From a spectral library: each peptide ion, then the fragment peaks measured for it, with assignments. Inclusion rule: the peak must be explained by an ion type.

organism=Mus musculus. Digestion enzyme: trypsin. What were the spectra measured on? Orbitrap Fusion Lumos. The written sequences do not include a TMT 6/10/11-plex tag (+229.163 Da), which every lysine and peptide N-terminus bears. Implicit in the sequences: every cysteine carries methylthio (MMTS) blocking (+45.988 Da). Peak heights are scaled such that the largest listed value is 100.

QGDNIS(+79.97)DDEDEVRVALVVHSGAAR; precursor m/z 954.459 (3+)
110.071 : 1.3 H immonium,
175.118 : 3.0 y1,
230.170 : 4.5 intact tag,
330.233 : 1.1 a1,
358.228 : 2.5 b1,
461.246 : 1.1 y5,
530.277 : 6.8 b3,
598.305 : 2.0 y6,
644.320 : 2.2 b4,
667.904 : 10.1 y13++,
697.374 : 1.6 y7,
723.421 : 1.1 y14-H2O++,
732.425 : 9.8 y14++,
757.404 : 1.3 b5,
789.939 : 3.0 y15++,
796.442 : 1.6 y8,
826.425 : 1.0 b6-H3PO4,
842.884 : 1.6 b13-H3PO4++,
845.454 : 1.4 y16-H2O++,
854.460 : 8.6 y16++,
909.526 : 1.9 y9,
911.973 : 8.0 y17++,
921.799 : 100.0 prec-H3PO4+++,
941.451 : 2.9 b7-H3PO4,
969.487 : 1.9 y18++,
980.563 : 3.2 y10,
984.479 : 1.2 b16-H3PO4++,
1003.998 : 1.9 y19-H3PO4++,
1034.013 : 2.6 b17-H3PO4++,
1056.480 : 3.7 b8-H3PO4,
1060.540 : 1.9 y20-H3PO4++,
1079.632 : 3.1 y11,
1083.548 : 2.3 b18-H3PO4++,
1117.561 : 7.2 y21-H3PO4++,
1203.585 : 2.8 y23-H3PO4++,
1295.133 : 1.5 b23-H3PO4++,
1300.549 : 2.5 b10-H3PO4,
1429.593 : 1.5 b11-H3PO4
Reliability: very strong, 99%

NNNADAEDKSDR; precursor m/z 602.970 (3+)
158.092 : 7.2 y1-NH3,
175.119 : 68.4 y1,
230.170 : 39.3 intact tag,
316.218 : 4.7 a1,
344.213 : 16.9 b1,
367.721 : 53.6 y4++,
377.178 : 5.2 y3,
425.235 : 19.0 y5++,
430.261 : 4.7 a2,
458.256 : 17.9 b2,
525.275 : 100.0 y7++,
560.324 : 10.9 int. DKS,
572.299 : 20.0 b3,
596.967 : 4.7 prec-H2O+++,
597.299 : 20.2 prec-NH3+++,
597.631 : 34.0 prec-NH3+++ 13C,
643.336 : 9.3 b4,
675.351 : 8.3 int. DKSD,
715.869 : 5.1 b9++,
732.349 : 5.9 y11++,
734.436 : 7.8 y4,
741.337 : 9.6 b5-NH3,
758.363 : 82.1 b5,
808.383 : 8.0 b11-NH3++,
829.399 : 8.0 b6,
832.436 : 5.0 y5-NH3,
958.443 : 6.3 b7,
1073.468 : 17.9 b8,
1074.471 : 18.6 b8 13C,
1164.568 : 3.9 y8
Reliability: very strong, 99%

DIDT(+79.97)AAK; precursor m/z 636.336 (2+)
230.170 : 7.1 intact tag,
345.197 : 7.0 b1,
376.276 : 4.7 y1,
430.286 : 1.7 a2,
447.313 : 3.4 y2,
458.281 : 2.8 b2,
518.350 : 8.3 y3,
573.308 : 9.6 b3,
587.348 : 100.0 prec-H3PO4++,
601.387 : 6.7 y4-H3PO4,
627.331 : 2.5 prec-H2O++,
656.345 : 8.7 b4-H3PO4,
716.414 : 3.3 y5-H3PO4,
727.383 : 2.9 b5-H3PO4,
798.419 : 1.8 b6-H3PO4,
829.498 : 2.6 y6-H3PO4
Reliability: very strong, 99%

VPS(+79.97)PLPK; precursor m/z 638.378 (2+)
183.149 : 2.1 int. PL-CO,
211.144 : 2.0 int. PL,
230.170 : 58.1 intact tag,
265.058 : 1.7 int. PS(+79.97),
301.244 : 40.5 a1,
329.239 : 79.2 b1,
376.276 : 11.3 y1,
425.273 : 5.1 y6-H3PO4++,
455.318 : 1.7 y2-H2O,
473.328 : 80.0 y2,
474.262 : 3.0 y6++,
495.313 : 34.4 b3-H3PO4,
586.412 : 4.0 y3,
589.389 : 100.0 prec-H3PO4++,
683.465 : 36.9 y4,
705.449 : 4.0 b5-H3PO4,
752.487 : 3.1 y5-H3PO4,
803.427 : 2.4 b5,
849.539 : 43.7 y6-H3PO4,
947.515 : 4.6 y6
Reliability: very strong, 99%

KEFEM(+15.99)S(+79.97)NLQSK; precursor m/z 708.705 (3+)
230.170 : 100.0 intact tag,
294.218 : 13.7 b1++,
358.739 : 39.3 b2++,
376.276 : 62.7 y1,
432.274 : 17.0 b3++,
463.308 : 98.4 y2,
496.795 : 56.8 b4++,
574.340 : 18.7 y3-NH3,
591.367 : 83.5 y3,
604.823 : 14.8 b6-H3PO4++,
605.324 : 17.6 b6-H3PO4++ 13C,
661.845 : 23.1 b7-H3PO4++,
676.047 : 41.4 prec-H3PO4+++,
687.374 : 17.3 prec-CH4SO+++,
704.451 : 24.0 y4,
818.494 : 23.5 y5,
887.514 : 16.1 y6-H3PO4,
992.581 : 16.4 b4
Reliability: very strong, 99%